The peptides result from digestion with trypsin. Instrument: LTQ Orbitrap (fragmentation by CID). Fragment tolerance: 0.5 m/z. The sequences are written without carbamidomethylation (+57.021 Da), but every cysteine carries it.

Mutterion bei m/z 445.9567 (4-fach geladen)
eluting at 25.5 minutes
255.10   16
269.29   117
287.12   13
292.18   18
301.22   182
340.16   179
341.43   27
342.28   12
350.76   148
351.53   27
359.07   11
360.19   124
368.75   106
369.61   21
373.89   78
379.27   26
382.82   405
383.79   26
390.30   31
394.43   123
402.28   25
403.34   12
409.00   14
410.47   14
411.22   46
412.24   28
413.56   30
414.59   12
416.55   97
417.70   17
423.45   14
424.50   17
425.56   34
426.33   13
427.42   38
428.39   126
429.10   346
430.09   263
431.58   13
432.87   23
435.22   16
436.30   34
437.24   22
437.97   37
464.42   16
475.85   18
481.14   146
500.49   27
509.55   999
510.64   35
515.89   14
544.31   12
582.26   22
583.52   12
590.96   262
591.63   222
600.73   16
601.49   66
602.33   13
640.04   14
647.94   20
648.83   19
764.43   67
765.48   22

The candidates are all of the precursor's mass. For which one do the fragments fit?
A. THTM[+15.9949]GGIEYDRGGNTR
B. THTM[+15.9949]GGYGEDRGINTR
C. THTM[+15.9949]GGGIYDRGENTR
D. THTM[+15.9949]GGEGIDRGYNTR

Candidate B.

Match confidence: very high, 98%
Annotated peaks: 390.30 is y3, 416.55 is y7^2+, 481.14 is y8^2+, 509.55 is y9^2+, 590.96 is y10^2+, 394.43 is y10^3+, 340.16 is b3, 601.49 is b6, 301.22 is b6^2+, 764.43 is b7, 382.82 is b7^2+, 411.22 is b8^2+, 602.33 is b6 iso1, 765.48 is b7 iso1